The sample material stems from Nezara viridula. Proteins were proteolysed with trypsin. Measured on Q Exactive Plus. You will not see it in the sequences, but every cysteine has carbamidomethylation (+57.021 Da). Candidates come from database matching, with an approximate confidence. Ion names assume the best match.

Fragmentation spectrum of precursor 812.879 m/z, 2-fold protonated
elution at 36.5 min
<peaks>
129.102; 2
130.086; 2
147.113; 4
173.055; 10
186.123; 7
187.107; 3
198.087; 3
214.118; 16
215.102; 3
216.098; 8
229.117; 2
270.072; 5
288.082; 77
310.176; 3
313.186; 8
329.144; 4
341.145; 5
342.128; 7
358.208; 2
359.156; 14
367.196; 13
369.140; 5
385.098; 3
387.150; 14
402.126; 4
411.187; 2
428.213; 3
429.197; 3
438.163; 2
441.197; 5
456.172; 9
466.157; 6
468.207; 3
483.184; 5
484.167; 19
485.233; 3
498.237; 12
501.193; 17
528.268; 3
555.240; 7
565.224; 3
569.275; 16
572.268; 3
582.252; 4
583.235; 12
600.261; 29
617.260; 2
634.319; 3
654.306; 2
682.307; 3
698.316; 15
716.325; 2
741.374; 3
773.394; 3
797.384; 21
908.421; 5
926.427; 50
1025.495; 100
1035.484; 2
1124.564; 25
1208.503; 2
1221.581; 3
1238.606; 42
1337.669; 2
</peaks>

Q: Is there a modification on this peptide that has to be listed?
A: Nope.

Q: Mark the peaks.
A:
y1-H2O 129.102
y1-NH3 130.086
y1 147.113
b2 173.055
int(VN-CO) 186.123
int(DV-CO) 187.107
int(VN) 214.118
int(DV) 215.102
int(VE) 229.117
b3-H2O 270.072
b3 288.082
y2 310.176
int(VNV) 313.186
int(DVN) 329.144
a4 359.156
y3 367.196
b4-H2O 369.140
b4 387.150
int(DVNV) 428.213
int(EVEA) 429.197
b5-H2O 483.184
b5-NH3 484.167
y4 498.237
b5 501.193
y5 569.275
a6 572.268
b6-H2O 582.252
b6-NH3 583.235
b6 600.261
b7-NH3 682.307
y6 698.316
y7 797.384
y8-H2O 908.421
y8 926.427
y9 1025.495
y10 1124.564
y11-NH3 1221.581
y11 1238.606
y12 1337.669

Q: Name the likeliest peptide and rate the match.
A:
  DGDVNVVEVEAMGYK | very high

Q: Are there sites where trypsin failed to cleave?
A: Zero missed sites.